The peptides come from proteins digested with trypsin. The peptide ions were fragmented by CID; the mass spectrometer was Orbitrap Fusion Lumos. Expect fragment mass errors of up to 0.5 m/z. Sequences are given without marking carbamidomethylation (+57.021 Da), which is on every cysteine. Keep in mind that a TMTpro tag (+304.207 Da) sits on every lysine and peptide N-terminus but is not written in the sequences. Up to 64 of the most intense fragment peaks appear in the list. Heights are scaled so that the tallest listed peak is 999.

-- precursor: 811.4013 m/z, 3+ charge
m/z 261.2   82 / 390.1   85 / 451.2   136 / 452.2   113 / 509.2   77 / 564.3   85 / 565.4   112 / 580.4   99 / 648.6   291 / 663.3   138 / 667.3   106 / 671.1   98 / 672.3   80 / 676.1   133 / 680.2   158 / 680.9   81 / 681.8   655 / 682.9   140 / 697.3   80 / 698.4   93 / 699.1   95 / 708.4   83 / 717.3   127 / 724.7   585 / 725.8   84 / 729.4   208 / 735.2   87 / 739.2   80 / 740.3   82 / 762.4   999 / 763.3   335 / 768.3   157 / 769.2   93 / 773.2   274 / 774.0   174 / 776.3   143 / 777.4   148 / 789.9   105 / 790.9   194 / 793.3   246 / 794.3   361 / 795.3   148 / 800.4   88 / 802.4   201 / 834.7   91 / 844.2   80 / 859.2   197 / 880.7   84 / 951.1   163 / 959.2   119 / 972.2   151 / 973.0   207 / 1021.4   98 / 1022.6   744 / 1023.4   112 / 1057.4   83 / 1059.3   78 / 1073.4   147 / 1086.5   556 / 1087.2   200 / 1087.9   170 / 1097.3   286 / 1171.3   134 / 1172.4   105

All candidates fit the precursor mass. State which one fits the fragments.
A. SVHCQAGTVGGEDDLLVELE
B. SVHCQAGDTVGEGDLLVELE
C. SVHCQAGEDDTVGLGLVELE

Candidate B, SVHCQAGDTVGEGDLLVELE. How many b and y ions match? 7 for A, 12 for B and 6 for C.

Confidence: confident
Annotation: 261.2 y_2, 390.1 y_3, 580.4 b_8(2+), 773.2 b_12(2+), 973.0 b_16(2+), 1073.4 y_10, 1086.5 b_18(2+)